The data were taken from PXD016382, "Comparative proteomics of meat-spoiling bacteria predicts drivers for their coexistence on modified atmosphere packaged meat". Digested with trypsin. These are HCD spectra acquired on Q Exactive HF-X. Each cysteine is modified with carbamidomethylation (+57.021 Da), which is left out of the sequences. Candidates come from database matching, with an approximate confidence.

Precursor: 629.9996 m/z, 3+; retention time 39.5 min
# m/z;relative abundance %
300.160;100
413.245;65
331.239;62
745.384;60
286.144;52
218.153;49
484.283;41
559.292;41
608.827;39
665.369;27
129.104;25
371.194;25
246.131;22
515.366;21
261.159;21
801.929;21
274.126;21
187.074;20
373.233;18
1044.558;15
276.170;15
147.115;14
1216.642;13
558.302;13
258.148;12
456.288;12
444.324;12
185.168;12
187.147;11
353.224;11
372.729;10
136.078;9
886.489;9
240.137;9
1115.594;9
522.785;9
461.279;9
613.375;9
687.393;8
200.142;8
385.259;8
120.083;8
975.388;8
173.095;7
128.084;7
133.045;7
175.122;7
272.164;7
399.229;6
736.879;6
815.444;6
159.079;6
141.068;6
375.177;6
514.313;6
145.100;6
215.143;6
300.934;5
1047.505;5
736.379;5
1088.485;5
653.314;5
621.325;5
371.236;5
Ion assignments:
133.045: imm(C(cam))
159.079: a2
175.122: y1
187.074: b2
258.148: a3
276.170: y2
286.144: b3
371.236: a4
375.177: int. CIT
399.229: b4
522.785: y10++
558.302: y11++
559.292: y5
608.827: y12++
665.369: y13++
687.393: y6
736.379: y14-H2O++
736.879: y14-NH3++
745.384: y14++
801.929: y15++
815.444: y7
886.489: y8
1044.558: y10
1115.594: y11
1216.642: y12
Putative IDs:
#1 ADVICITAGTAQKPGETR (99%)
PTMs: only the fixed ones
Elemental formula: C78H134N24O28S
Monoisotopic mass: 1886.9520 Da
Mass error: +13.2 ppm
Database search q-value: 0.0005
Protein's organism: Brochothrix thermosphacta
Order not fixed by the main ion series: A1-D2, G9-T10, P14-E16